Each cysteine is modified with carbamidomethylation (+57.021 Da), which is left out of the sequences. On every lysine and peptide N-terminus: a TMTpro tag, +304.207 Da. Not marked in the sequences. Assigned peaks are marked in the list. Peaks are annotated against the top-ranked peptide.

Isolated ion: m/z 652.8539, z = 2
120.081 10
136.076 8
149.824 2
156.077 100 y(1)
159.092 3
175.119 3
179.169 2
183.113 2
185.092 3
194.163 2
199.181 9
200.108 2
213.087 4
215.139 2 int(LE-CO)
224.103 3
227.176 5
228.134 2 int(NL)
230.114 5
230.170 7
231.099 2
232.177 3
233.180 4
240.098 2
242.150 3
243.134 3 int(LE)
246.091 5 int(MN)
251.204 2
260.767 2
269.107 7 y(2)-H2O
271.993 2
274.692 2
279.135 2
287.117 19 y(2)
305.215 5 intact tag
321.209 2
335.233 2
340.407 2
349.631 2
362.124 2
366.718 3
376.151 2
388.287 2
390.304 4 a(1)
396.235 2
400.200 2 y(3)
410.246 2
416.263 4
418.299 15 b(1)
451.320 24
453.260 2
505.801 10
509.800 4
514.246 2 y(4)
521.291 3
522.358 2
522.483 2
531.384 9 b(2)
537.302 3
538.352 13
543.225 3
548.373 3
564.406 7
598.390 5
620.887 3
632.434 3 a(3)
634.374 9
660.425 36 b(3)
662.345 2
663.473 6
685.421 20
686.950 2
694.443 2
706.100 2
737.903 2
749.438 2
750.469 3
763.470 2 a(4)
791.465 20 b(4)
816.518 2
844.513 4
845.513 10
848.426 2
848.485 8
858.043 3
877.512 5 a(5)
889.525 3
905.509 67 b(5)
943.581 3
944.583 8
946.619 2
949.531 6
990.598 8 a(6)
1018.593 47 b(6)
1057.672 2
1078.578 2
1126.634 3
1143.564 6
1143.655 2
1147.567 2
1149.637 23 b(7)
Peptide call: LLEMNLMH
Certainty: 99%
Modifications: only the fixed ones; Precursor mass error: -1.6 ppm; Matched intensity: 55%; Bonds covered: 7 of 7; Measured neutral mass: 1303.693 Da; Peptide ends: one end was not made by the enzyme; Order not shown by the fragments: none

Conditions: Origin (species): Mus musculus. Sample conditions: extract: streptavidin-enriched biotinylated proteins; fraction: fraction 7. The proteins underwent trypsin digestion. Dissociation method: HCD.